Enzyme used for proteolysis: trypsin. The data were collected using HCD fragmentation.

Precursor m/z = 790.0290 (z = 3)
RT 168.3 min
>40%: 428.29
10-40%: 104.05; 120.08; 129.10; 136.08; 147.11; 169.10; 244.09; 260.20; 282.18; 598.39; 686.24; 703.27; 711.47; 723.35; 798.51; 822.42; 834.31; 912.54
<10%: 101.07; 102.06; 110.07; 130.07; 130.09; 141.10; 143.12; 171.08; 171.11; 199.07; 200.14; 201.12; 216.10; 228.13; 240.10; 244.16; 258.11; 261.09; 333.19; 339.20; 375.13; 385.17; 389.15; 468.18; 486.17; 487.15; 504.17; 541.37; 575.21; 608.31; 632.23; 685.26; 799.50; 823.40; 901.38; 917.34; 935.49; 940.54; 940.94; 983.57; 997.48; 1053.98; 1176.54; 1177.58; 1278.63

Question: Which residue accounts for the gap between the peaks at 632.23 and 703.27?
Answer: The gap comes to 71.04. The residue that fits is alanine (A), residue mass 71.04.

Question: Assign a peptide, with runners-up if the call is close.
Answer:
* QDMEQAMTSSEM[Oxidation]ANSLGLPALK [98%]

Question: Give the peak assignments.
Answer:
147.11 y(1)+ +K
260.20 y(2)+ +L
428.29 y(4)+ +PA
541.37 y(5)+ +L
598.39 y(6)+ +G
711.47 y(7)+ +L
798.51 y(8)+ +S
912.54 y(9)+ +N
983.57 y(10)+ +A
997.48 y(19)++
244.09 b(2)+ +QD
375.13 b(3)+ +M
504.17 b(4)+ +E
632.23 b(5)+ +Q
703.27 b(6)+ +A
834.31 b(7)+ +M
129.10 y(1)-H2O+
130.09 y(1)-NH3+
1053.98 y(20)-H2O++
486.17 b(4)-H2O+
487.15 b(4)-NH3+
685.26 b(6)-H2O+
686.24 b(6)-NH3+
917.34 b(8)-H2O+
101.07 a(1)+
216.10 a(2)+
141.10 int. PA-CO
143.12 int. LG-CO
169.10 int. PA
171.11 int. LG
201.12 int. SL
240.10 int. EQ-H2O
258.11 int. EQ
261.09 int. ME
282.18 int. LPA
339.20 int. GLPA
389.15 int. MEQ
102.06 imm E
104.05 imm M

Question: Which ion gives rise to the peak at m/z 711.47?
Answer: For m/z 711.47, the assignment is y(7)+: the last 7 residues (LGLPALK), charge 1+.

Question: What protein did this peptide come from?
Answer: ADP-ribosylation factor-like protein 1 (ARL1, P40616), residues 128 to 149.

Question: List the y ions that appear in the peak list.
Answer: y1, y2, y4, y5, y6, y7, y8, y9, y10 and y19.